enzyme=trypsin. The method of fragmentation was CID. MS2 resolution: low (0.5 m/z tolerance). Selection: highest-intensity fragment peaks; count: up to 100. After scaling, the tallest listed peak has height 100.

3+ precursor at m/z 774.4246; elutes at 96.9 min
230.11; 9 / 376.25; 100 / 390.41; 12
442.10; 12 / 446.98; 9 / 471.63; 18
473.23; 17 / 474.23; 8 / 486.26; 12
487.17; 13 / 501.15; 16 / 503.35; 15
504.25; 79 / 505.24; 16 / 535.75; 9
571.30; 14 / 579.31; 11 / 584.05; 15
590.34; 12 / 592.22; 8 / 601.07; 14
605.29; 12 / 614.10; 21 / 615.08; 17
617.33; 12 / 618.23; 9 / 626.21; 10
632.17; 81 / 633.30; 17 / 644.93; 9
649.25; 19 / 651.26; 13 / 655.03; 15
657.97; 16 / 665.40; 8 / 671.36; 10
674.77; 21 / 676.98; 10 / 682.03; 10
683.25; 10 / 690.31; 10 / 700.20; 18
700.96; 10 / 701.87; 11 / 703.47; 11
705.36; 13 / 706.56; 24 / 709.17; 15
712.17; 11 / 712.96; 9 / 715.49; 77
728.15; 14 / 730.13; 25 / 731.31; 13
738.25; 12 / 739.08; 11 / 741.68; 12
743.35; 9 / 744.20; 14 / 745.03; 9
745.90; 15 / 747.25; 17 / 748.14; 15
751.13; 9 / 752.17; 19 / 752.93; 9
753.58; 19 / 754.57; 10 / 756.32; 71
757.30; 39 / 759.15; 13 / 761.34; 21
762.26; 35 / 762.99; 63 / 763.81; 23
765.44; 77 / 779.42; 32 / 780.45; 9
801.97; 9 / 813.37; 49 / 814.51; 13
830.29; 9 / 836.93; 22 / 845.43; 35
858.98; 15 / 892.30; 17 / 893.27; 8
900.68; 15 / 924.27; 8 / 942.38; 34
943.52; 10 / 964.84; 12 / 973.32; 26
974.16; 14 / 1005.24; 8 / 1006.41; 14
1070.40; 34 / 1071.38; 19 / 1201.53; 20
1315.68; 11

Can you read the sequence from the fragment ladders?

With m/z 774.4246 and charge 3+, the precursor has a neutral mass of 2320.252 Da.

Stepping through the y ions from the C-terminus, beginning from water plus a proton (19.018):
y1 376.25: +357.23 = K(+229.16)
y2 504.25: +128.00 = Q
y3 632.17: +127.92 = Q
y4 779.42: +147.25 = F
y5 892.30: +112.88 = L/I
y6 1006.41: +114.11 = N
Going from the last y ion to the whole peptide (MH+): 1314.85 = residues not identified by this step

Start at 1.007 (a proton) and follow the b series from the N-terminus:
b2 442.10: +441.09 = a gap that fits D + P, or L/I + V, after taking off the terminal +229.16 (order open)
b3 571.30: +129.20 = E
b4 700.20: +128.90 = E
b5 813.37: +113.17 = L/I
b6 942.38: +129.01 = E
b7 1070.40: +128.02 = Q
b8 1201.53: +131.13 = M
b9 1315.68: +114.15 = N

What the steps support is {441.09}EELEQMNNLFQQK(tmt); they leave the rest open. L stands for leucine or isoleucine, which have the same mass.

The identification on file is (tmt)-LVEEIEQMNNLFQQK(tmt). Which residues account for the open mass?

(tmt)-LV weighs 441.315, for the gap of 441.09.
Whole peptide: calculated 2320.250 Da, measured 2320.252.

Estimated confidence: high
Ions assigned: y1 = 376.25; y3 = 632.17; y2 = 504.25; b10 2+ = 715.49; b11-H2O 2+ = 762.99; b5 = 813.37; b12 2+ = 845.43; b7 = 1070.40; b6 = 942.38; y4 = 779.42; b14 2+ = 973.32; y4-H2O = 761.34; b8 = 1201.53; b7 isotope = 1071.38; b4 = 700.20; y5 = 892.30; y3 isotope = 633.30; y2 isotope = 505.24; y6 = 1006.41; b3 = 571.30; b5 isotope = 814.51; b2 = 442.10; y2-H2O = 486.26; b9 = 1315.68; y8 2+ = 626.21; b6 isotope = 943.52; y9 2+ = 690.31; y4 isotope = 780.45; b7 2+ = 535.75; y5 isotope = 893.27